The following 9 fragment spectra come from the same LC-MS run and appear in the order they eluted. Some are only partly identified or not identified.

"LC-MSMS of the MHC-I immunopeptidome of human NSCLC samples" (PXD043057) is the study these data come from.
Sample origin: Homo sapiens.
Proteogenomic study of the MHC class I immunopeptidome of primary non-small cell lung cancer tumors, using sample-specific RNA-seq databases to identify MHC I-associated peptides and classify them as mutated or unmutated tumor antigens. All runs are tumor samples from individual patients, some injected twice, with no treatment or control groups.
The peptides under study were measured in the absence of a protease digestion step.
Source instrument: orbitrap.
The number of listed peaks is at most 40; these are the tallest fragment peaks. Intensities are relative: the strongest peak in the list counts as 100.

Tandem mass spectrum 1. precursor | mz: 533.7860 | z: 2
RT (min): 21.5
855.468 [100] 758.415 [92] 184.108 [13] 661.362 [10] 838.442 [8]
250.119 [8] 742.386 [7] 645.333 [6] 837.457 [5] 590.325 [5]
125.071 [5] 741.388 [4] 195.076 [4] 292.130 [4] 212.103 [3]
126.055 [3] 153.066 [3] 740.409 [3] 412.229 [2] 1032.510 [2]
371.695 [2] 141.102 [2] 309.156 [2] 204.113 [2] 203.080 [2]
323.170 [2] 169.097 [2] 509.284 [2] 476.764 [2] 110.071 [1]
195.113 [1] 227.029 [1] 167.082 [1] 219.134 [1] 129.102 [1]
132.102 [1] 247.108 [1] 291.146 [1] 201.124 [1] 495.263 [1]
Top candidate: NPPPASRQSL
Probability: 0.99
Interpreted peaks: 132.10 [y1] | 219.13 [y2] | 590.33 [y5] | 661.36 [y6] | 758.42 [y7] | 855.47 [y8] | 476.76 [y9^2+] | 212.10 [b2] | 309.16 [b3] | 201.12 [y2-H2O] | 740.41 [y7-H2O] | 741.39 [y7-NH3] | 837.46 [y8-H2O] | 838.44 [y8-NH3] | 195.08 [b2-NH3] | 291.15 [b3-H2O] | 292.13 [b3-NH3] | 184.11 [a2] | 141.10 [int(PA-CO)] | 169.10 [int(PA)] | 195.11 [int(PP)] | 412.23 [int(PASR)] | 509.28 [int(PPASR)]

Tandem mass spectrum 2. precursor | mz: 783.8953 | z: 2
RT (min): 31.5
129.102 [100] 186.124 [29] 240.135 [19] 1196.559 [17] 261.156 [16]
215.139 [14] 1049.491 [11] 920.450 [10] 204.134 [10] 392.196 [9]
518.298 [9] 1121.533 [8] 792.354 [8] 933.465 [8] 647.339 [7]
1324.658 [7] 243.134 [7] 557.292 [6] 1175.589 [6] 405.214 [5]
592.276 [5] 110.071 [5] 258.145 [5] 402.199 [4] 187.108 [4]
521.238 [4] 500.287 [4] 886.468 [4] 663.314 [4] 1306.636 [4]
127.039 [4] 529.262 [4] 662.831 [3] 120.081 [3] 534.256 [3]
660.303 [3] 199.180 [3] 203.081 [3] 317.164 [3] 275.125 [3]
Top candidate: IEKFEKEAAEMGKG
Probability: 0.99
Interpreted peaks: 204.13 [y2] | 261.16 [y3] | 392.20 [y4] | 521.24 [y5] | 592.28 [y6] | 663.31 [y7] | 792.35 [y8] | 920.45 [y9] | 1049.49 [y10] | 1196.56 [y11] | 1324.66 [y12] | 662.83 [y12^2+] | 243.13 [b2] | 518.30 [b4] | 647.34 [b5] | 1175.59 [b10] | 1306.64 [b11] | 186.12 [y2-H2O] | 187.11 [y2-NH3] | 500.29 [b4-H2O] | 886.47 [b7-H2O] | 215.14 [a2] | 240.14 [int(EK-H2O)] | 258.15 [int(EK)] | 317.16 [int(MGK)] | 405.21 [int(EKF)] | 534.26 [int(EKFE)] | 120.08 [F immonium]

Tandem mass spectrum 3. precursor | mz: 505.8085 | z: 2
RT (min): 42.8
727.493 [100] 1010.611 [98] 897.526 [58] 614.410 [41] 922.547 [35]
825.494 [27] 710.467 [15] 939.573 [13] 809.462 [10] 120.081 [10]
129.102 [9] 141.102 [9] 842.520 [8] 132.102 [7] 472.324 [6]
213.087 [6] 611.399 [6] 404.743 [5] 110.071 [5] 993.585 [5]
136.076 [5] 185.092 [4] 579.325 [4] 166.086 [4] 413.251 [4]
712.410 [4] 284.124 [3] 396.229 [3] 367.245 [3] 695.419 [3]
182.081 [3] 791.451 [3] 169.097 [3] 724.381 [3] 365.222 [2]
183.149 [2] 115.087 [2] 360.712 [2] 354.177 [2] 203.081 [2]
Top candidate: APDVRLRAL
Probability: 0.99
Interpreted peaks: 132.10 [y1] | 472.32 [y4] | 727.49 [y6] | 842.52 [y7] | 939.57 [y8] | 169.10 [b2] | 284.12 [b3] | 404.74 [b7^2+] | 611.40 [y5-NH3] | 710.47 [y6-NH3] | 825.49 [y7-NH3] | 413.25 [y7-NH3^2+] | 922.55 [y8-NH3] | 791.45 [b7-NH3] | 396.23 [b7-NH3^2+] | 141.10 [a2] | 1010.61 [prec] | 185.09 [int(PD-CO)] | 213.09 [int(PD)]

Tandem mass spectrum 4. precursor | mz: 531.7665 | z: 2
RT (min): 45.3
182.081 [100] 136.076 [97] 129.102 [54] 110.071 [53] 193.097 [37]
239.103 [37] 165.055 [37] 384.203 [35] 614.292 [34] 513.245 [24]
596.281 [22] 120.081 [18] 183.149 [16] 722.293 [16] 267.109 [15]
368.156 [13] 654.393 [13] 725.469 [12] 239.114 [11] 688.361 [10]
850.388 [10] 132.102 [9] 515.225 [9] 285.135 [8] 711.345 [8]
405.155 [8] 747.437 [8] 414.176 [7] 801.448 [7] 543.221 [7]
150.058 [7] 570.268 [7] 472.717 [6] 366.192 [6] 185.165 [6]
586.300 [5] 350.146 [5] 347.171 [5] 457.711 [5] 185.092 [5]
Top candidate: VFHETPLGY
Probability: 0.99
Interpreted peaks: 182.08 [y1] | 239.10 [y2] | 384.20 [b3] | 513.25 [b4] | 614.29 [b5] | 711.35 [b6] | 366.19 [b3-H2O] | 596.28 [b5-H2O] | 347.17 [b6-H2O^2+] | 586.30 [a5] | 239.11 [int(HE-CO)] | 267.11 [int(HE)] | 285.14 [int(FH)] | 350.15 [int(HET-H2O)] | 368.16 [int(HET)] | 414.18 [int(FHE)] | 515.23 [int(FHET)] | 110.07 [H immonium] | 120.08 [F immonium] | 136.08 [Y immonium]

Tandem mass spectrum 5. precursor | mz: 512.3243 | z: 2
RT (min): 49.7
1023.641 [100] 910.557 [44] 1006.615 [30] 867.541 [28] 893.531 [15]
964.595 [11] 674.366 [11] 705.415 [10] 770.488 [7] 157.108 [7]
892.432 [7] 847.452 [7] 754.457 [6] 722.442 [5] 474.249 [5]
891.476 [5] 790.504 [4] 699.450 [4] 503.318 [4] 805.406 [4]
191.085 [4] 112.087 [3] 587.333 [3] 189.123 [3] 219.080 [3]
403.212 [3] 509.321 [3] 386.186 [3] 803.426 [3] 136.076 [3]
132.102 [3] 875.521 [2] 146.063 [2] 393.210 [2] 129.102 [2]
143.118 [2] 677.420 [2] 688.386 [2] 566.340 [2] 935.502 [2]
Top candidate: RPAALGRLGL
Probability: 0.99
Interpreted peaks: 132.10 [y1] | 189.12 [y2] | 699.45 [y7] | 770.49 [y8] | 867.54 [y9] | 509.32 [b5] | 566.34 [b6] | 722.44 [b7] | 705.42 [b7-NH3] | 875.52 [b9-NH3] | 503.32 [prec-H2O^2+] | 1023.64 [prec] | 112.09 [R-NH3 immonium]
Looks chimeric with: MSMSIAPRM (2+, m/z 512.24): 219.08 [b2] | 403.21 [y3] | 474.25 [y4] | 587.33 [y5] | 674.37 [y6] | 805.41 [y7] | 892.43 [y8]

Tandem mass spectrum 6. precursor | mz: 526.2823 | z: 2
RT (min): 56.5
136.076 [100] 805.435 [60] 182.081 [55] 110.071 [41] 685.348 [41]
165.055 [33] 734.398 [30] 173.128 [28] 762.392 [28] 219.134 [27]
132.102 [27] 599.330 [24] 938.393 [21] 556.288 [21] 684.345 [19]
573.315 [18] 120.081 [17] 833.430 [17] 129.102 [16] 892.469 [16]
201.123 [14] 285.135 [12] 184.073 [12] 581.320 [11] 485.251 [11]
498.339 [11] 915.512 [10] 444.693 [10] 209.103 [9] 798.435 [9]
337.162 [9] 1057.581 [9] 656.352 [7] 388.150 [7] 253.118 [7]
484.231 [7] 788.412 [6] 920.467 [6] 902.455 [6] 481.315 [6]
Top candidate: RPPFTYASL
Probability: 0.99
Interpreted peaks: 132.10 [y1] | 219.13 [y2] | 599.33 [b5] | 762.39 [b6] | 833.43 [b7] | 920.47 [b8] | 201.12 [y2-H2O] | 581.32 [b5-H2O] | 902.46 [b8-H2O] | 734.40 [a6] | 805.44 [a7] | 892.47 [a8] | 120.08 [F immonium] | 136.08 [Y immonium]

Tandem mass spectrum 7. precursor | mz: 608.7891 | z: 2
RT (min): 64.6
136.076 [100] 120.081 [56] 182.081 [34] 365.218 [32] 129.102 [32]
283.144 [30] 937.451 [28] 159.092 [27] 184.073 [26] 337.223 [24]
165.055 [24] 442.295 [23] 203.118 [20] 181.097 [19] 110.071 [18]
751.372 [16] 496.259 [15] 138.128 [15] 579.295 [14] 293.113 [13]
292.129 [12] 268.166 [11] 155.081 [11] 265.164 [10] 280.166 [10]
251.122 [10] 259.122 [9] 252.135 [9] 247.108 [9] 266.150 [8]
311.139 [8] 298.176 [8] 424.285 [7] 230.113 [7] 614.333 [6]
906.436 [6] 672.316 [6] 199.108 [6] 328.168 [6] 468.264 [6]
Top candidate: YFPPGIMTQY
Probability: 0.60
Interpreted peaks: 182.08 [y1] | 906.44 [y8] | 311.14 [b2] | 292.13 [y2-H2O] | 293.11 [y2-NH3] | 283.14 [a2] | 252.14 [int(PPG)] | 268.17 [int(PGI)] | 365.22 [int(PPGI)] | 496.26 [int(PPGIM)] | 120.08 [F immonium] | 136.08 [Y immonium]

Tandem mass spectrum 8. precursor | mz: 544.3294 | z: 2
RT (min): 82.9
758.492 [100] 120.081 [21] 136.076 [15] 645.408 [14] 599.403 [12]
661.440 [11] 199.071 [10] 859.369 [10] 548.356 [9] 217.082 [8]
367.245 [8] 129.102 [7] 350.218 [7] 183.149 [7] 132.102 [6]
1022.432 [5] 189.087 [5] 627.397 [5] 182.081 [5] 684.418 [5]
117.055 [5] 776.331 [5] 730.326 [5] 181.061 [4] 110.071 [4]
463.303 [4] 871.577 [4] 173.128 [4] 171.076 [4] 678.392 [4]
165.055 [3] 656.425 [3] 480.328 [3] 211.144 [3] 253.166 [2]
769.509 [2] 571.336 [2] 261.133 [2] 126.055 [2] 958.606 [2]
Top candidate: ESIPIRLFL
Probability: 0.99
Interpreted peaks: 132.10 [y1] | 548.36 [y4] | 661.44 [y5] | 758.49 [y6] | 871.58 [y7] | 958.61 [y8] | 217.08 [b2] | 199.07 [b2-H2O] | 678.39 [b6-H2O] | 189.09 [a2] | 183.15 [int(IP-CO)] | 211.14 [int(IP)] | 367.25 [int(PIR)] | 480.33 [int(IPIR)] | 627.40 [int(PIRLF)] | 120.08 [F immonium]

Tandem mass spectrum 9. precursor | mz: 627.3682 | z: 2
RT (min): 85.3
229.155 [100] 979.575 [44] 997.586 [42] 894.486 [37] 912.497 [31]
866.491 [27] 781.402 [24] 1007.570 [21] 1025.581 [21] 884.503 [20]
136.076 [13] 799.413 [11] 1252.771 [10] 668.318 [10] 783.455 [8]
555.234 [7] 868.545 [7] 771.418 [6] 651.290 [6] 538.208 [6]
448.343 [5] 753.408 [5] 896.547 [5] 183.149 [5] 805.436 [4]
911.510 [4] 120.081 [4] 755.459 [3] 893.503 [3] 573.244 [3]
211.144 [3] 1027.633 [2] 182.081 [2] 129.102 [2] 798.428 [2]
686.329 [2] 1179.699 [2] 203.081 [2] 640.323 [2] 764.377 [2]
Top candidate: EPCSRLLLLPL
Probability: 0.99
Interpreted peaks: 229.16 [y2] | 1027.63 [y9] | 573.24 [b5] | 686.33 [b6] | 799.41 [b7] | 912.50 [b8] | 1025.58 [b9] | 211.14 [y2-H2O] | 555.23 [b5-H2O] | 668.32 [b6-H2O] | 781.40 [b7-H2O] | 894.49 [b8-H2O] | 1007.57 [b9-H2O] | 771.42 [a7] | 884.50 [a8] | 997.59 [a9]